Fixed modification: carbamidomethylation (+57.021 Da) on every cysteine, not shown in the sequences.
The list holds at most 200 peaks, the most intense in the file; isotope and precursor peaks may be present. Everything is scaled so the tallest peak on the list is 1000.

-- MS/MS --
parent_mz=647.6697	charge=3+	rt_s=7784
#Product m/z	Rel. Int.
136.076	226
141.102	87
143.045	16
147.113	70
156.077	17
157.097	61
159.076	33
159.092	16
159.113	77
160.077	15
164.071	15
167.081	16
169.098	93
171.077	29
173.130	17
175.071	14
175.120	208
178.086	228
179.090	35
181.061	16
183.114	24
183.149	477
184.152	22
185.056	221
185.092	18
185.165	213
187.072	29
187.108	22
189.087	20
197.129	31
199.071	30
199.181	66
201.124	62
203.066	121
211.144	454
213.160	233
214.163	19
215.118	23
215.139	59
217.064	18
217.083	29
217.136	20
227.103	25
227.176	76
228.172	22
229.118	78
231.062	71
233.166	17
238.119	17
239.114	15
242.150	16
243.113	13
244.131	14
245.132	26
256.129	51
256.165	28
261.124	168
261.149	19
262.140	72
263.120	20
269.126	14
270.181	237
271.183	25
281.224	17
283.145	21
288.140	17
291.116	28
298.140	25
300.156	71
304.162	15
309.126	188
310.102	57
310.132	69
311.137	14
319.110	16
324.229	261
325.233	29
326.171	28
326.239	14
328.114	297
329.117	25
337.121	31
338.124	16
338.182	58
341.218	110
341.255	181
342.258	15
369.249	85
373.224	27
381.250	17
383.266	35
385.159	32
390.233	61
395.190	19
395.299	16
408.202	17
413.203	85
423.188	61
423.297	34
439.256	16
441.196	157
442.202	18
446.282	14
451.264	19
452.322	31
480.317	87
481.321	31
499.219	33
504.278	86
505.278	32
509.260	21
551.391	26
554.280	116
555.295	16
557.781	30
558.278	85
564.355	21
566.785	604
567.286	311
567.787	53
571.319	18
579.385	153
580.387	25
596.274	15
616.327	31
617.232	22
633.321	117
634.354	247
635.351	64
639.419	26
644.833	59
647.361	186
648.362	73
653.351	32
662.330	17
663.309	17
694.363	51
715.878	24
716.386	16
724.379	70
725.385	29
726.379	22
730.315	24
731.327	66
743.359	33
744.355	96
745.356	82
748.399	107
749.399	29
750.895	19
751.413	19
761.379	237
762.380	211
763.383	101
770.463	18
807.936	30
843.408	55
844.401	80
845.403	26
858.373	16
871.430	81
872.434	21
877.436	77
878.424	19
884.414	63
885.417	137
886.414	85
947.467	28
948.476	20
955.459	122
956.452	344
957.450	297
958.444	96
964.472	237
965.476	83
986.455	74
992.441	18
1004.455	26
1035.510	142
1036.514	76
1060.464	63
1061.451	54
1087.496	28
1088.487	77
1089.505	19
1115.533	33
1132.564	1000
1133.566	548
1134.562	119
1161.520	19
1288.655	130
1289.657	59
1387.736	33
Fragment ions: y1+ +K at 147.113 | y2+ +D at 262.140 | y3+ +K at 390.233 | y5+ +PF at 634.354 | y6+ +N at 748.399 | y7+ +E at 877.436 | y8+ +S at 964.472 | y9+ +A at 1035.510 | y10+ +P at 1132.564 | y10++ at 566.785 | y11++ +V at 616.327 | y12+ +G at 1288.655 | y12++ at 644.833 | y13+ +V at 1387.736 | y13++ at 694.363 | b2+ +N(deam)D at 231.062 | b3+ +P at 328.114 | b4+ +L at 441.196 | b5+ +L at 554.280 | b6+ +V at 653.351 | y2-H2O+ at 244.131 | y3-NH3++ at 187.108 | y9-H2O++ at 509.260 | y10-NH3+ at 1115.533 | y10-H2O++ at 557.781 | y10-NH3++ at 558.278 | b3-H2O+ at 310.102 | b4-H2O+ at 423.188 | a2+ at 203.066 | a4+ at 413.203 | int. PAS-H2O at 238.119 | int. PAS at 256.129 | int. VGV at 256.165 | int. LVG at 270.181 | int. PLL at 324.229 | int. DPL at 326.171 | int. LVGV at 369.249 | int. PFK at 373.224 | int. LLVG at 383.266 | int. PLLV at 423.297 | int. DPLL at 439.256 | int. PLLVG at 480.317 | int. PASEN at 499.219 | int. PLLVGV at 579.385 | int. LVG iso1 at 271.183 | int. PLL iso1 at 325.233 | int. PLL iso2 at 326.239 | b3+ iso1 at 329.117 | b4+ iso1 at 442.202 | int. PLLVG iso1 at 481.321 | y10++ iso1 at 567.286 | y10++ iso2 at 567.787 | int. PLLVGV iso1 at 580.387 | y6+ iso1 at 749.399 | y8+ iso1 at 965.476 | y9+ iso1 at 1036.514 | y10+ iso1 at 1133.566 | y10+ iso2 at 1134.562 | y12+ iso1 at 1289.657
Assignment: N(deam)DPLLVGVPASENPFKDK
Confidence: confident, 98%
Other contenders: none found
Modified residues: deamidation on N1 | Molecular formula: C87H137N21O29 | Theoretical neutral mass: 1939.9891 Da | Backbone bonds with an ion: 15 of 17 | Protein match: Guanine nucleotide-binding protein G(I)/G(S)/G(O) subunit gamma-7 (Gng7, Q61016) | Position in protein: 45-62 | Organism: Mus musculus | Residues whose order the peaks leave open: N1-D2, P14-F15

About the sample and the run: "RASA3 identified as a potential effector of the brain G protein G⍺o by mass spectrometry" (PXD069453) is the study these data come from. Species: Mus musculus. Conditions of this sample: material: whole brain lysate immunoprecipitate; treatment: anti-Gαo IP, GDP; dose: 100 µM nucleotide; extract: gel plug in-gel tryptic digest. Proteins were subjected to digestion with trypsin. Fragment spectra were generated by HCD and measured on Q Exactive Plus.